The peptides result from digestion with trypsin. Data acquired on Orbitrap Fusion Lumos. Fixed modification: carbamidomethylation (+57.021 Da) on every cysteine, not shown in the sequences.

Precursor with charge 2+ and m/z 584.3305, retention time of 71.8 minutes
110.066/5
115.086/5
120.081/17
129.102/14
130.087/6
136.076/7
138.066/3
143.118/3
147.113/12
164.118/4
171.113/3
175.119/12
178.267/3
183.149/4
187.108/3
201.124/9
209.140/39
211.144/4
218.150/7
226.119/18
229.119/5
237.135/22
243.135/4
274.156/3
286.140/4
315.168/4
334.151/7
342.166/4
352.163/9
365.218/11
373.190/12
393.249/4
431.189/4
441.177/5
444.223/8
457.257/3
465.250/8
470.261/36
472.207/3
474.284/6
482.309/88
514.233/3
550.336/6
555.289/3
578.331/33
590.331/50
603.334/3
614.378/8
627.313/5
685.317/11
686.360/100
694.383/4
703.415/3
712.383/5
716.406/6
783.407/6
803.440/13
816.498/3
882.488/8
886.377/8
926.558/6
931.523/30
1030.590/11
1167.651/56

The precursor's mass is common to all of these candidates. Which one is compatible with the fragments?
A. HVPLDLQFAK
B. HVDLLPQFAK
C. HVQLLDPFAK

Candidate B. b and y ion matches: 7 for A, 13 for B and 7 for C.

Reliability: 99%
Fragment annotation: 147.113 [y1] | 218.150 [y2] | 365.218 [y3] | 590.331 [y5] | 703.415 [y6] | 816.498 [y7] | 931.523 [y8] | 1030.590 [y9] | 237.135 [b2] | 352.163 [b3] | 465.250 [b4] | 578.331 [b5] | 803.440 [b7] | 129.102 [y1-H2O] | 130.087 [y1-NH3] | 201.124 [y2-NH3] | 457.257 [y8-H2O(2+)] | 334.151 [b3-H2O] | 209.140 [a2] | 550.336 [a5] | 1167.651 [p] | 373.190 [int. PQF] | 444.223 [int. PQFA] | 120.081 [imm F]